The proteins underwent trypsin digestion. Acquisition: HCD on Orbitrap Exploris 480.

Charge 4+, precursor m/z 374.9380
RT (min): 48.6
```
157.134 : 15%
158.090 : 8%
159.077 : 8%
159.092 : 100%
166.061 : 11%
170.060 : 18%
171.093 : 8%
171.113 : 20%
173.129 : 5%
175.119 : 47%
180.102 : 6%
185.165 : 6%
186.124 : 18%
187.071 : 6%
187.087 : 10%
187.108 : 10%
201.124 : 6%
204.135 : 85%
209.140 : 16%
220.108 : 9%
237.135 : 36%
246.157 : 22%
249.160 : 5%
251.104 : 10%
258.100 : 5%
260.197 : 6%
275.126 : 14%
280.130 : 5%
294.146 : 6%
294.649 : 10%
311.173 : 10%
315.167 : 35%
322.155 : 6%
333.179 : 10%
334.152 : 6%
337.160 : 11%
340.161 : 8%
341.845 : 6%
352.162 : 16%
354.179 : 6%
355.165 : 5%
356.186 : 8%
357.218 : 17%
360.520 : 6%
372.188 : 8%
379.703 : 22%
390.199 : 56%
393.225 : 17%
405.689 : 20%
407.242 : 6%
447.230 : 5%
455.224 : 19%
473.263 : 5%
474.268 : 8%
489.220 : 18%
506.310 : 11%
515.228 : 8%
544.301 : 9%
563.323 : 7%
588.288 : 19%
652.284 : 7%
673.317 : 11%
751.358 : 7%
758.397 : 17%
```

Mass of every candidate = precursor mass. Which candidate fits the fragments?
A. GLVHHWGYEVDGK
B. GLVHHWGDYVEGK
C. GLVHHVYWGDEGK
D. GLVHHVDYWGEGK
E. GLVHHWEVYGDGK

Answer: D
Per candidate, the matched b and y ions number 4 for A, 5 for B, 5 for C, 8 for D and 4 for E.

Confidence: confident
Peak labels:
ion	m/z
imm. W	159.092
y2	204.135
y4	390.199
internal VH	237.135
y3-H2O	315.167
b7^2	379.703
b2	171.113
y2-H2O	186.124
internal HHVD	489.220
b7	758.397
internal VH-CO	209.140
internal HVD	352.162
internal HH	275.126
y2-NH3	187.108
y3	333.179
y4-NH3^2	187.087
b5	544.301
internal HVDY	515.228
y4-H2O	372.188
internal GE-CO	159.077
internal GE	187.071
b4	407.242
internal VHHV	473.263
y5-NH3^2	280.130